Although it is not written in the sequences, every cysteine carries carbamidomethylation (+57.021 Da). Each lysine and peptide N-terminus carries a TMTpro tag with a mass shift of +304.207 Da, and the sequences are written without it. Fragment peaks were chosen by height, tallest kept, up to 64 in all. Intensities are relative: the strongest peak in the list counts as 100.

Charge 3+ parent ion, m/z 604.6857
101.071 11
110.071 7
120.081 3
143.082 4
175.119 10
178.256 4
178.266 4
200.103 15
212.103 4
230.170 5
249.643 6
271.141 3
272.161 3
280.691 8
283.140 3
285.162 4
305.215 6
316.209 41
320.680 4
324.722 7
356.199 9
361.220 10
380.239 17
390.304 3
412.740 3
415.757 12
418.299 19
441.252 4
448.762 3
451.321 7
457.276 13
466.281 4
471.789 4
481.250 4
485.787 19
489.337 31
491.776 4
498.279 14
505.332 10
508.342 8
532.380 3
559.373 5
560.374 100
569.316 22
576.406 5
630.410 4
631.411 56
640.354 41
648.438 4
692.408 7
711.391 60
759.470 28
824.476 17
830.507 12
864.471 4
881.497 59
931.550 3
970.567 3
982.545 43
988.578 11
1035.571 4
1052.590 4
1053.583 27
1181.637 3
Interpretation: LAAAQATGLAAAHSVR - secure
Mass error: +0.8 ppm
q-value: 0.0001
Source protein: Biogenesis of lysosome-related organelles complex 1 subunit 3 (Bloc1s3, Q5U5M8)
Position in protein: 139-154
Observed mass: 1811.035 Da
Explained peaks:
y1: 175.119
y3: 361.220
y4: 498.279
y4++: 249.643
y5: 569.316
y5++: 285.162
y6: 640.354
y6++: 320.680
y7: 711.391
y7++: 356.199
y8: 824.476
y8++: 412.740
y9: 881.497
y9++: 441.252
y10: 982.545
y10++: 491.776
y11: 1053.583
y12: 1181.637
b1: 418.299
b2: 489.337
b3: 560.374
b4: 631.411
b5: 759.470
b6: 830.507
b7: 931.550
b8: 988.578
y4-NH3: 481.250
y9-NH3: 864.471
y11-H2O: 1035.571
b8-H2O: 970.567
a1: 390.304
a3: 532.380
int AA: 143.082
int AQ: 200.103
int AAQ: 271.141
int TGL: 272.161
immonium Q: 101.071
immonium H: 110.071
intact tag: 305.215

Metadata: This one is from Mus musculus. The digesting enzyme was trypsin. Recorded with HCD fragmentation (instrument: Orbitrap Fusion Lumos).